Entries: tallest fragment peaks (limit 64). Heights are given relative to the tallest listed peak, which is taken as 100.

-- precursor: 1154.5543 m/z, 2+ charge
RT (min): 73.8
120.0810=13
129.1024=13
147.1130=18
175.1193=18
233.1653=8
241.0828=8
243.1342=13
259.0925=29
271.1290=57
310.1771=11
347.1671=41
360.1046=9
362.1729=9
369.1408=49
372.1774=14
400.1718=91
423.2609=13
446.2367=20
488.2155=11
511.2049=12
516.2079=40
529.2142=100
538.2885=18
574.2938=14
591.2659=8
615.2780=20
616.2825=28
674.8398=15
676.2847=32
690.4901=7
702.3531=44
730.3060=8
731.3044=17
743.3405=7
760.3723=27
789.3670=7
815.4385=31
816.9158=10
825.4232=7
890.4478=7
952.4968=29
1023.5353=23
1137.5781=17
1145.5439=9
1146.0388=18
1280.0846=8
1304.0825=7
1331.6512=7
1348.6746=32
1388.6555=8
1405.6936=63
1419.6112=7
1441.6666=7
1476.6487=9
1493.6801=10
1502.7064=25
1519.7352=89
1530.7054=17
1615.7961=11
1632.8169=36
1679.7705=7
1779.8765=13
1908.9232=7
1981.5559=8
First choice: [Acetyl]-ELEDFINGPNNAHIQQVGDR
ID confidence: highly likely
Close rivals: [Acetyl]-ELDEFINGPNNAHIQQVGDR - less likely
Formula: C98H150N30O35; Matched intensity: 58%; Bonds covered: 14 of 19; Protein: Clathrin heavy chain 2 (CLTCL1, P53675)
Fragment assignments (first sequence):
mz,ion
175.1193,y1
347.1671,y3
446.2367,y4
574.2938,y5
702.3531,y6
815.4385,y7
952.4968,y8
1023.5353,y9
1137.5781,y10
1348.6746,y12
674.8398,y12(2+)
1405.6936,y13
1519.7352,y14
760.3723,y14(2+)
1632.8169,y15
816.9158,y15(2+)
1779.8765,y16
890.4478,y16(2+)
529.2142,b4
676.2847,b5
789.3670,b6
1331.6512,y12-NH3
1388.6555,y13-NH3
1502.7064,y14-NH3
1615.7961,y15-NH3
511.2049,b4-H2O
1476.6487,b13-NH3
1145.5439,parent-H2O(2+)
1146.0388,parent-NH3(2+)
243.1342,LE internal
120.0810,Imm-F

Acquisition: organism=Homo sapiens. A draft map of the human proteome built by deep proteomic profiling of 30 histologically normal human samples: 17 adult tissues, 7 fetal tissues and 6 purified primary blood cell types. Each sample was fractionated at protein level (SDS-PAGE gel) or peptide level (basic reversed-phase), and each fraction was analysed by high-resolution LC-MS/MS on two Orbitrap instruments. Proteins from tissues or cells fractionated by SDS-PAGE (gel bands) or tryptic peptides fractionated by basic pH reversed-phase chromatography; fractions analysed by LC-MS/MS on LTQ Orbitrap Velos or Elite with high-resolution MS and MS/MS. The sample: clinical group: histologically normal; time: fetal; material: gut; extract: basic reversed-phase peptide fractionation; method: basic reversed-phase fractionation, LTQ Orbitrap Elite; fraction: 05. The spectra were recorded with HCD fragmentation.